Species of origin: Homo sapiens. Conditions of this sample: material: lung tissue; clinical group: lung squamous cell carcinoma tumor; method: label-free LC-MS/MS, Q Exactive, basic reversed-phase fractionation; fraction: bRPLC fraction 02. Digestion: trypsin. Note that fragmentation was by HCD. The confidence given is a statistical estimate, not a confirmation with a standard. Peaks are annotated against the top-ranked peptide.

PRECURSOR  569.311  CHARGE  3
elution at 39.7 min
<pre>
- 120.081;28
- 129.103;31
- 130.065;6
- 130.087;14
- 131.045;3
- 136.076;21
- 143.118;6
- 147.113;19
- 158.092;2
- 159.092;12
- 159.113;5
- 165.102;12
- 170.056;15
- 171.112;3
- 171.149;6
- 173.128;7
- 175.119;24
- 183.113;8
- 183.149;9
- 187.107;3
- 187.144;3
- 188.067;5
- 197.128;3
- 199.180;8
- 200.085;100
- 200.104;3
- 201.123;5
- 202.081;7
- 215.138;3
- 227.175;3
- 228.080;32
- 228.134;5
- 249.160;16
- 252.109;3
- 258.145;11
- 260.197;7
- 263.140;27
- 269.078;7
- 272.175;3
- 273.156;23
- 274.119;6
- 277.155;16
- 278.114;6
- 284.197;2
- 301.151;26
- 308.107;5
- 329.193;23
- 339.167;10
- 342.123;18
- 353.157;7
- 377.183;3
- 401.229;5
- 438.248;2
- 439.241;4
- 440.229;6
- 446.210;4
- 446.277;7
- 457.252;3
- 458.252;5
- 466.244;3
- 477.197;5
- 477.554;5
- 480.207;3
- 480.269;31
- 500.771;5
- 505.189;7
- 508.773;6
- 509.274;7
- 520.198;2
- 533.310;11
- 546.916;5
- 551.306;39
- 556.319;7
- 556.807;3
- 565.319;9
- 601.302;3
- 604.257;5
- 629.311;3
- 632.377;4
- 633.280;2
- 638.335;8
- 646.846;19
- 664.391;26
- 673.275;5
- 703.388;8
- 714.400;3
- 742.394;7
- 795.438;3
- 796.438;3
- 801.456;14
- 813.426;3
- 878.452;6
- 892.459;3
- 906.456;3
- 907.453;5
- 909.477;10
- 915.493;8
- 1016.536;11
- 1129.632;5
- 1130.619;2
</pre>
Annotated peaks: 175.119 y1; 480.269 y4; 551.306 y5; 664.391 y6; 801.456 y7; 401.229 y7²⁺; 915.493 y8; 458.252 y8²⁺; 1016.536 y9; 508.773 y9²⁺; 1129.632 y10; 565.319 y10²⁺; 646.846 y11²⁺; 703.388 y12²⁺; 131.045 b1; 188.067 b2; 301.151 b3; 158.092 y1-NH3; 556.807 y10-NH3²⁺; 638.335 y11-NH3²⁺; 170.056 b2-H2O; 273.156 a3; 284.197 int(GLI); 353.157 int(TNH); 466.244 int(LTNH); 136.076 Imm-Y; 509.274 y9²⁺ M+1
Rank 1: [+43.0058]-SGLIYLTNHIAPHAR, probability 99%
Modified residues: carbamylation on the N-terminus
Theoretical neutral mass: 1704.9060 Da
Share of listed intensity explained: 34%
Bond coverage: 12 of 14
Organism: Homo sapiens
Stretches of unproven order: P12-A14